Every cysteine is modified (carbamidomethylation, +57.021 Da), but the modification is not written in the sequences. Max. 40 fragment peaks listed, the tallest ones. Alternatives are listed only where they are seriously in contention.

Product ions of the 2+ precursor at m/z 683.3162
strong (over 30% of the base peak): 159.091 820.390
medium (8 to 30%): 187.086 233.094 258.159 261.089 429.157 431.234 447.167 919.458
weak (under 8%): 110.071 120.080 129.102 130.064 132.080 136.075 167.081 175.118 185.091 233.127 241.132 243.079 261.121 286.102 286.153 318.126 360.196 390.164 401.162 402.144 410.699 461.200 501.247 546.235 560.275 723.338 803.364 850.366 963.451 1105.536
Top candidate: EMWVPYEAGQR (0.99)
Molecular formula: C61H88N16O18S
Monoisotopic mass: 1364.6183 Da
Intensity explained: 85%
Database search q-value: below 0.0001
Precursor neutral mass: 1364.618 Da
Residues the ladder does not order: E1-M2, G9-Q10
Interpreted peaks: {"136.08": "Y immonium", "159.09": "W immonium", "175.12": "y1", "233.09": "a2", "233.13": "int(PY-CO)", "243.08": "b2-H2O", "261.09": "b2", "261.12": "int(PY)", "286.15": "y2-NH3", "318.13": "int(MW)", "360.20": "y3", "390.16": "int(PYE)", "410.70": "y7++", "429.16": "b3-H2O", "431.23": "y4", "447.17": "b3", "461.20": "int(PYEA)", "546.24": "b4", "560.28": "y5", "723.34": "y6", "803.36": "y7-NH3", "820.39": "y7", "919.46": "y8", "1105.54": "y9"}

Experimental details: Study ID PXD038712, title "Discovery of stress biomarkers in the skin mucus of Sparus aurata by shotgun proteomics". Sample from Sparus aurata. The proteins underwent trypsin digestion. Instrument: Q Exactive.